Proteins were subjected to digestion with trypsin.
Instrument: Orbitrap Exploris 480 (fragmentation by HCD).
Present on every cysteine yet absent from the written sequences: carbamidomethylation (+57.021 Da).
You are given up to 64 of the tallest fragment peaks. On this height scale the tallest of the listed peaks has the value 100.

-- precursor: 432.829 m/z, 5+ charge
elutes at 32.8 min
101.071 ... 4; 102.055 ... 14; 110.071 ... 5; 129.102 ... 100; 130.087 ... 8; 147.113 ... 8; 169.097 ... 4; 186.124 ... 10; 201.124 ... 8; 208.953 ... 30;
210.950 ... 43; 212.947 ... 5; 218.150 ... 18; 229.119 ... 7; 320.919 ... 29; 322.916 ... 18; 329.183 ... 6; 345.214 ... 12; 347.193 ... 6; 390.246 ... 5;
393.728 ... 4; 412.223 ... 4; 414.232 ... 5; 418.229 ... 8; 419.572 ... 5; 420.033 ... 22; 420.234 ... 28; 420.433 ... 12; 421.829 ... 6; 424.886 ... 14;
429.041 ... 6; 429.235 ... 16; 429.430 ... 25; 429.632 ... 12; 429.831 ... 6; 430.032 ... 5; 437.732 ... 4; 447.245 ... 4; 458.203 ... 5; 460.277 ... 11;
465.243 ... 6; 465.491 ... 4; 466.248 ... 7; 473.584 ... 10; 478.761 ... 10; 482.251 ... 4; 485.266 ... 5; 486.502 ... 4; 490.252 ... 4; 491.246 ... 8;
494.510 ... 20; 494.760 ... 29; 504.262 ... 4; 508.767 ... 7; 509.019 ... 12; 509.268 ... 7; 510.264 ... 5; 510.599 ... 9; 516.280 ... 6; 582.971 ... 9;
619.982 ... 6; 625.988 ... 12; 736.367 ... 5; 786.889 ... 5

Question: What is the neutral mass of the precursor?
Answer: First m/z − 1.00728, then × 5: 2159.109 Da.

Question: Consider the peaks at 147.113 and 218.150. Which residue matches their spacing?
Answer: The gap amounts to 71.037; the matching residue is alanine (A) at residue mass 71.037.

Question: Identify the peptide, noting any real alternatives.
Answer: GKVEAEKARPM[Oxidation]EETKLEAK
ID confidence: high
Next best: -

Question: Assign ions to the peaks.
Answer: 102.06 -> Imm-E | 129.10 -> y1-18 | 130.09 -> y1-17 | 147.11 -> y1 | 169.10 -> b2-17 | 186.12 -> b2 | 201.12 -> y2-17 | 218.15 -> y2 | 329.18 -> y3-18 | 345.21 -> y6^2 | 347.19 -> y3 | 414.23 -> b4 | 420.03 -> p-64^5 | 420.23 -> p-64^5+i | 420.43 -> p-64^5+2i | 429.24 -> p-18^5 | 429.43 -> p-17^5 | 429.63 -> p-17^5+i | 429.83 -> p-17^5+2i | 430.03 -> p-17^5+3i | 460.28 -> y4 | 473.58 -> y12^3 | 485.27 -> b5 | 491.25 -> b13^3 | 516.28 -> y13^3 | 582.97 -> y15^3 | 625.99 -> y16^3 | 736.37 -> b13^2 | 786.89 -> b14^2

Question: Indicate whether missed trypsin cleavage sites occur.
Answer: The sequence shows 3: after K2, K7 and K15.